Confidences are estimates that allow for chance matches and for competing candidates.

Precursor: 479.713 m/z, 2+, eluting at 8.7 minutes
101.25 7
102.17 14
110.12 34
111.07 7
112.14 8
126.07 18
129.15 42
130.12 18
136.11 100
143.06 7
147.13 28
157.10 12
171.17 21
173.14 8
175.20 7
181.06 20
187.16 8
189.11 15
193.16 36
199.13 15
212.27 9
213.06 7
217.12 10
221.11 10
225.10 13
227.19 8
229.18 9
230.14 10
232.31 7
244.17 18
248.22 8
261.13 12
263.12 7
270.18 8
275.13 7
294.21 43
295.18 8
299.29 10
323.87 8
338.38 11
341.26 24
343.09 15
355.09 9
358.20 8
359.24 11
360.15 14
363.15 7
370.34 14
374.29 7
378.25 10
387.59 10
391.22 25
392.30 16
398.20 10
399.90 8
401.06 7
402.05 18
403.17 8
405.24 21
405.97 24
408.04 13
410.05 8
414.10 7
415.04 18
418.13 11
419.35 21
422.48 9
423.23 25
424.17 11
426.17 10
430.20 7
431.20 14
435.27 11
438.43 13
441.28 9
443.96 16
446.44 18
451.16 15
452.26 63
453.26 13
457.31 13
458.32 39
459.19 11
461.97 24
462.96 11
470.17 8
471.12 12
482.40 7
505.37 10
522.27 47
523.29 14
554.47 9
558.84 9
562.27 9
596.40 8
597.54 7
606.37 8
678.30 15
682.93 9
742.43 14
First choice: ESGYVEM(+15.99)K (very strong, 99%)
Theoretical neutral mass: 957.4113 Da; Bond coverage: 5 of 7; Species: Mus musculus; Precursor neutral mass: 957.411 Da; Order not shown by the fragments: E1-S2, G3-Y4
Fragment assignments:
m/z 136.11: imm Y
m/z 522.27: y4
m/z 294.21: y2
m/z 129.15: y1-18
m/z 147.13: y1
m/z 423.23: y3
m/z 199.13: b2-18
m/z 189.11: a2
m/z 742.43: y6
m/z 523.29: y4 iso1
m/z 102.17: a1
m/z 217.12: b2

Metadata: The sample was prepared from Mus musculus. The sample: material: pancreatic cancer cells; genotype: wild type (parental); extract: cell surface biotinylation enrichment. The protease used was trypsin. Fragmentation: HCD; instrument: Orbitrap Fusion Lumos. Fragment tolerance: 0.5 m/z.